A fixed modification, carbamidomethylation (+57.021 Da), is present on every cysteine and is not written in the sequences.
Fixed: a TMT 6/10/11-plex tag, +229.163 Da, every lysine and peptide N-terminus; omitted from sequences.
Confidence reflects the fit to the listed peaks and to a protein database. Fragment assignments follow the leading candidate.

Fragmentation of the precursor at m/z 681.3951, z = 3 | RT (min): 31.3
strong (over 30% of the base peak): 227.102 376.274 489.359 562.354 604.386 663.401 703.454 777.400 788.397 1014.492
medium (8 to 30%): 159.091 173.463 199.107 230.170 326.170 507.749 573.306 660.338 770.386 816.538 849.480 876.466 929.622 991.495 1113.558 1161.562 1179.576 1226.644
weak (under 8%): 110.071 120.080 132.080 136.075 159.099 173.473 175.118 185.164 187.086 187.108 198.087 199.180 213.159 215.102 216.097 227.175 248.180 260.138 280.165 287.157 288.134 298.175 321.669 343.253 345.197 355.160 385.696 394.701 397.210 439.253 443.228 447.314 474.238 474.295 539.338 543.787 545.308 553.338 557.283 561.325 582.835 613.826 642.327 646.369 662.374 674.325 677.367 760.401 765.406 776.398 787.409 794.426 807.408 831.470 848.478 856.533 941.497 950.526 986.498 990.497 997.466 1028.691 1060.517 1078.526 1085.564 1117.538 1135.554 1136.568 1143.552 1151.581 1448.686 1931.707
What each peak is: 185.164 is int. VL-CO | 187.108 is int. VS | 198.087 is int. SQ-H2O | 199.107 is int. PE-CO | 199.180 is int. LI-CO | 213.159 is int. VL | 215.102 is int. VD | 216.097 is int. SQ | 227.102 is int. PE | 227.175 is int. LI | 230.170 is cleaved tag | 326.170 is int. PEV | 345.197 is b1 | 355.160 is int. QPE | 376.274 is y1 | 439.253 is int. PEVL | 474.238 is b2 | 489.359 is y2 | 545.308 is a3 | 573.306 is b3 | 604.386 is y3 | 642.327 is b4-H2O | 660.338 is b4 | 703.454 is y4 | 760.401 is a5 | 770.386 is b5-H2O | 788.397 is b5 | 816.538 is y5 | 929.622 is y6 | 986.498 is a7 | 997.466 is b7-NH3 | 1014.492 is b7 | 1028.691 is y7 | 1085.564 is a8 | 1113.558 is b8 | 1226.644 is b9
First choice: DEVSQPEVLIVDLK, very strong, 99%
Modified residues: only the fixed ones
Formula: C86[13C]8H158N18[15N]2O29
Mass error: -3.8 ppm
Share of listed intensity explained: 63%
Cleavages seen: 12 of 13
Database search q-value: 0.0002
Source protein: Clathrin heavy chain (CTHT_0072960, G0SHQ1)
Protein positions: 45-58
Species: Chaetomium thermophilum
Neutral mass: 2041.163 Da
Order not shown by the fragments: P6-E7

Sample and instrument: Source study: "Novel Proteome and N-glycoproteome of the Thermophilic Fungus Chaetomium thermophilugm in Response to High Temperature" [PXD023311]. Species: Thermochaetoides thermophila. Proteins were subjected to digestion with trypsin. MS2 spectra: HCD, acquired on Q Exactive Plus.